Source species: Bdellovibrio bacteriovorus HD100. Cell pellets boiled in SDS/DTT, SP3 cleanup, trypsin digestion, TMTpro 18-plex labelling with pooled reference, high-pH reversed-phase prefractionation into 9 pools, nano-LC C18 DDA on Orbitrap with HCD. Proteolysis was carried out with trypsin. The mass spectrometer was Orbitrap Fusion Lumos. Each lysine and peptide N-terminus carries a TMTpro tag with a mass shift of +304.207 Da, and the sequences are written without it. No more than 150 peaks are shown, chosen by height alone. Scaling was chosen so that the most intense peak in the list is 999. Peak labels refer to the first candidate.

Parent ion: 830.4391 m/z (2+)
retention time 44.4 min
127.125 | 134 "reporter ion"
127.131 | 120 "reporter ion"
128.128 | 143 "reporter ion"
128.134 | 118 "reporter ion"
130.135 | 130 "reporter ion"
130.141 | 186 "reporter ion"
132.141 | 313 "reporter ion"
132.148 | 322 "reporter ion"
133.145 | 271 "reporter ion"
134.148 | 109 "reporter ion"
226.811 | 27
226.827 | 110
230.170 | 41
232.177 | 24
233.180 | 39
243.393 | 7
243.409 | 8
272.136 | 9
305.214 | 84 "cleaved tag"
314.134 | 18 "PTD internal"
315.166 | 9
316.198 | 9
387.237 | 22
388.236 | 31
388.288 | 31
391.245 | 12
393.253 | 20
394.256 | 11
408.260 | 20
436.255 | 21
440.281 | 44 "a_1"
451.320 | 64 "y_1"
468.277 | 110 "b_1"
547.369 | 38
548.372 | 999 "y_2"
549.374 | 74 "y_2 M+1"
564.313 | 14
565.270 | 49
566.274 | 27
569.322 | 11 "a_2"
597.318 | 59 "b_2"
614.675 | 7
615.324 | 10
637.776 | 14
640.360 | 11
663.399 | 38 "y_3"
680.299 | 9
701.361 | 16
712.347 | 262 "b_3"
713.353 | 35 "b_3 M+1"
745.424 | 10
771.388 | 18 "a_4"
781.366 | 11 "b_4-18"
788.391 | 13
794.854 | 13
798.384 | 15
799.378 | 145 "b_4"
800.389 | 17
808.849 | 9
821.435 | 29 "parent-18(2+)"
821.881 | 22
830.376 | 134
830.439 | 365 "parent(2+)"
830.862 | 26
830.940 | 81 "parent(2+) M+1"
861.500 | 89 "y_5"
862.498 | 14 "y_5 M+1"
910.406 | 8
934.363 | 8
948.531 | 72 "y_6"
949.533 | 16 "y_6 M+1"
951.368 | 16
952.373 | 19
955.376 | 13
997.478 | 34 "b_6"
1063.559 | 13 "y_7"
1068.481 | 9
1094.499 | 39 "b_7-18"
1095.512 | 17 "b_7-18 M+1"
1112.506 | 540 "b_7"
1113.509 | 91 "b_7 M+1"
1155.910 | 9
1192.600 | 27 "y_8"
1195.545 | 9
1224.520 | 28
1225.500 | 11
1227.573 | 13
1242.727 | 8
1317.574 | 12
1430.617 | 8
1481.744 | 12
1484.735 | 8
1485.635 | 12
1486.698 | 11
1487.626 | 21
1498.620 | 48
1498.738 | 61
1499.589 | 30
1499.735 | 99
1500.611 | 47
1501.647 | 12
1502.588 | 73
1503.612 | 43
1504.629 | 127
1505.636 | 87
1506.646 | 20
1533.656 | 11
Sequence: YEDSPTDPK - 99%
Elemental formula: C61[13C]14H116N12[15N]4O25
Monoisotopic mass: 1658.8649 Da
Intensity explained: 75%
Bonds covered: 7 of 8
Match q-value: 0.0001
Order not shown by the fragments: P5-T6